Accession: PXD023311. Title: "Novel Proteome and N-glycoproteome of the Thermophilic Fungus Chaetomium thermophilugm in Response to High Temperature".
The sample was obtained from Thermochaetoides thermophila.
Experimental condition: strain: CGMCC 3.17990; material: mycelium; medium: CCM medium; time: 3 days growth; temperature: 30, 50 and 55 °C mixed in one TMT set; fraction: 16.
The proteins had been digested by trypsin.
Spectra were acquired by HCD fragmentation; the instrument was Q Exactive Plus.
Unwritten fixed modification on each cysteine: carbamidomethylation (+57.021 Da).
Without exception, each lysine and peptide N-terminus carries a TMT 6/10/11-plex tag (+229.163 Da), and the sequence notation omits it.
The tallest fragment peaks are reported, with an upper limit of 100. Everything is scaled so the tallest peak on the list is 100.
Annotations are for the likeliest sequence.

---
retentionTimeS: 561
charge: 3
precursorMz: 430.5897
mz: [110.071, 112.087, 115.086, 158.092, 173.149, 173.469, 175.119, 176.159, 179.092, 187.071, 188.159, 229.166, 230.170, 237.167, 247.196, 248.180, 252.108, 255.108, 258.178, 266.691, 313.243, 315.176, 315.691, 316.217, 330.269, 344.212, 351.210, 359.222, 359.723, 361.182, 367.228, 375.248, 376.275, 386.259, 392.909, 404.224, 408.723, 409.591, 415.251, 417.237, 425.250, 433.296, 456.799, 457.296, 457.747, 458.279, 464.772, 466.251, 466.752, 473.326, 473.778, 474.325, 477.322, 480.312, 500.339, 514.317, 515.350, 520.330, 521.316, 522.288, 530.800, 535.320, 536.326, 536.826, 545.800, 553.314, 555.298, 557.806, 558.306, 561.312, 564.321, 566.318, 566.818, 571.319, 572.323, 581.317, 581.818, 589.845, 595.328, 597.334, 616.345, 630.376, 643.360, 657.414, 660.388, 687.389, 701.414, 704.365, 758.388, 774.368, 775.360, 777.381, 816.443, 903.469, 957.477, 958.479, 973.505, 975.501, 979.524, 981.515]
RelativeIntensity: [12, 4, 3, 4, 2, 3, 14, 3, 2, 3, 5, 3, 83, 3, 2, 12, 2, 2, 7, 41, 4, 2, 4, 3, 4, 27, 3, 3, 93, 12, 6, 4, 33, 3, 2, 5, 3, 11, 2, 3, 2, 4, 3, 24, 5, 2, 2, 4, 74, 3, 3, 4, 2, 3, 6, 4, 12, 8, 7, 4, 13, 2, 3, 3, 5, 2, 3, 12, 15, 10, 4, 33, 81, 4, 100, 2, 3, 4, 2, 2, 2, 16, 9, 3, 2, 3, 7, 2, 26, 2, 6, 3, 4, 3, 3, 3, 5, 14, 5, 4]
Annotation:
376.275 → y1 +K
266.691 → y2^2+ +R
359.723 → y4^2+ +AD
417.237 → y5^2+ +D
473.778 → y6^2+ +L
344.212 → b1 +N
457.296 → b2 +L
572.323 → b3 +D
643.360 → b4 +A
758.388 → b5 +D
457.747 → b6^2+ +R
515.350 → y2-17
258.178 → y2-17^2+
630.376 → y3-17
315.691 → y3-17^2+
701.414 → y4-17
351.210 → y4-17^2+
816.443 → y5-17
408.723 → y5-17^2+
464.772 → y6-18^2+
555.298 → b3-17
316.217 → a1
187.071 → internal DA
112.087 → imm(R-17)
230.170 → cleaved tag
Candidate: NLDADRK
Assignment confidence: confident
Molecular formula: C49[13C]8H98N14[15N]2O17 | Error: -2.5 ppm | Bond coverage: 6 of 6 | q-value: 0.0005 | Measured neutral mass: 1288.747 Da | Residues the ladder does not order: none